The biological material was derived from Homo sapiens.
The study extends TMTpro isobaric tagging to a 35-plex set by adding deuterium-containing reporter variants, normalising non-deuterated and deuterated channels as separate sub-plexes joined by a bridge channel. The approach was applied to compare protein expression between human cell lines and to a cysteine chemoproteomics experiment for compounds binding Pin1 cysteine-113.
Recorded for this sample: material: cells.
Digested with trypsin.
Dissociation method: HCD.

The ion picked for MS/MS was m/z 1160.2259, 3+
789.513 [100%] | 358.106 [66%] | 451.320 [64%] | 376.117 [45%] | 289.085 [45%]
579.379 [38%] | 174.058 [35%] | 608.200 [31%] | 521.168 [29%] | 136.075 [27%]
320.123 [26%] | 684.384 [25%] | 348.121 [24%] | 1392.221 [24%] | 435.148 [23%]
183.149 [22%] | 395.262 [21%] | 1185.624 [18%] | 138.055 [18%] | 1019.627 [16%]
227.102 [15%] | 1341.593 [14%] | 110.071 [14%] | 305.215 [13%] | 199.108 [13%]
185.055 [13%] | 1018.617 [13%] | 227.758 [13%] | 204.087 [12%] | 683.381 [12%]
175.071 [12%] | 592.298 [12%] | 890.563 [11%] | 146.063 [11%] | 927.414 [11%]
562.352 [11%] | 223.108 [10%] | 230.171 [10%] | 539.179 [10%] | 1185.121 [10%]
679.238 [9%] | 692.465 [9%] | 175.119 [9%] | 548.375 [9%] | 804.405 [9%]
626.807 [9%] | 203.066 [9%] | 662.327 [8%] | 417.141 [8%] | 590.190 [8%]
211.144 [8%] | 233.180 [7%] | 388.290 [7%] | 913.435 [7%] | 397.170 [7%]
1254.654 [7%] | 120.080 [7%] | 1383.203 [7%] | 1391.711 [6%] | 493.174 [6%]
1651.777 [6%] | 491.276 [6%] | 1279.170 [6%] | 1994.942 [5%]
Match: (ac)-MDSYSAPESTPSASSRPEDYFIGATPLQK(tmtpro)
Conf.: 90%
Formula: C146[13C]7H233N35[15N]2O53S | Calculated mass: 3477.6571 Da | Cleavages seen: 11 of 28 | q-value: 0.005 | Protein: Centromere protein L (CENPL, Q8N0S6) | Protein positions: 1-29
Labelled peaks: 789.513 y4; 358.106 b3-18; 451.320 y1; 376.117 b3; 289.085 b2; 579.379 y2; 174.058 b1; 608.200 b5-18; 521.168 b4-18; 136.075 Y immonium; 348.121 a3; 183.149 PL-28 internal; 395.262 y4^2+; 1019.627 y7 13C; 227.102 PE internal; 305.215 whole tag; 199.108 TP internal; 185.055 DS-18 internal; 1018.617 y7; 175.071 SS internal; 890.563 y5; 146.063 a1; 562.352 y2-17; 539.179 b4; 679.238 b6-18; 692.465 y3; 203.066 DS internal; 211.144 PL internal; 120.080 F immonium; 1383.203 y23-17^2+; 1391.711 y23^2+